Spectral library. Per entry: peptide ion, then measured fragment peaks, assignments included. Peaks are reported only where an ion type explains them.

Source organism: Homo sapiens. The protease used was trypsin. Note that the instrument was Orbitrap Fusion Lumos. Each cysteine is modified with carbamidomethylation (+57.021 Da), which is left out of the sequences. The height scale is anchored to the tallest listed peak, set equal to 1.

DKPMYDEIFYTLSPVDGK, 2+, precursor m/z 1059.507
[201.106, 0.31] [int PM-CO]  [204.134, 0.44] [y2+]  [226.118, 0.34] [b2-H2O+]  [229.100, 0.25] [int PM]  [244.129, 0.20] [b2+]  [312.155, 0.11] [int PVD]
[319.161, 0.34] [y3+]  [392.164, 0.12] [int PMY]  [497.267, 0.14] [y5-H2O+]  [507.191, 0.39] [int PMYD]  [515.283, 1.00] [y5+]  [602.315, 0.57] [y6+]
[750.311, 0.17] [b6+]  [816.445, 0.51] [y8+]  [937.951, 0.20] [y16++]  [1126.569, 0.51] [y10+]  [1368.710, 0.16] [y12+]  [1483.746, 0.18] [y13+]
Confidence: almost certain, 99%